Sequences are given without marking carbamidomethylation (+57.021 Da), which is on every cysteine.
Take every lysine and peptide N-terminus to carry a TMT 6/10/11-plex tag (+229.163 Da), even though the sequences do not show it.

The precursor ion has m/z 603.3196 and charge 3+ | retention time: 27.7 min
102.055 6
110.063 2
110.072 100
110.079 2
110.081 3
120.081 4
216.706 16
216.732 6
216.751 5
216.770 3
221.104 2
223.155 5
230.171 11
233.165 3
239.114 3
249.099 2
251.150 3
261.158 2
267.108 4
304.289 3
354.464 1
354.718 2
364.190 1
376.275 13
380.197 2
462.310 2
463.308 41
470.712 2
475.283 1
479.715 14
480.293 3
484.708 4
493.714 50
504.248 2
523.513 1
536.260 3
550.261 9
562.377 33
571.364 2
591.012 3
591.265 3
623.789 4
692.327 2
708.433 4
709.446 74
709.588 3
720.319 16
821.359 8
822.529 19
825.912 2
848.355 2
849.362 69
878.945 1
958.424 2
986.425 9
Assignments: 376.275 (y1 +K), 463.308 (y2 +S), 562.377 (y3 +V), 709.446 (y4 +F), 822.529 (y5 +I), 480.293 (y6^2 +H), 504.248 (b2 +CN), 720.319 (b4 +SE), 849.362 (b5 +E), 986.425 (b6 +H), 493.714 (b6^2), 550.261 (b7^2 +I), 623.789 (b8^2 +F), 223.155 (y2-H2O^2), 484.708 (b6-H2O^2), 692.327 (a4), 958.424 (a6), 233.165 (int. IF-CO), 239.114 (int. EH-CO), 249.099 (int. EH-H2O), 251.150 (int. HI), 261.158 (int. IF), 267.108 (int. EH), 102.055 (immonium E), 110.072 (immonium H), 120.081 (immonium F), 230.171 (tag ion)
Interpretation: CNSEEHIFVSK
P(correct): 0.99
Modified residues: only the fixed ones; Calculated monoisotopic mass: 1806.9340 Da; Precursor mass error: +1.6 ppm; Intensity explained: 83%; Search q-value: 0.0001; Protein match: Lysosome-associated membrane glycoprotein 1 (Lamp1, P14562); Position in protein: 328-338; Measured neutral mass: 1806.937 Da; Order taken from the database: C1-N2, S3-E4

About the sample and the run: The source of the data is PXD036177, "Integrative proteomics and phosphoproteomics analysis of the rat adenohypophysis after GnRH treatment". organism=Rattus norvegicus. The sample: material: adenohypophysis; multiplexed conditions: negative control and GnRH (gonadorelin) treated. Protein cleavage by trypsin. Run on Q Exactive HF, fragmented with HCD.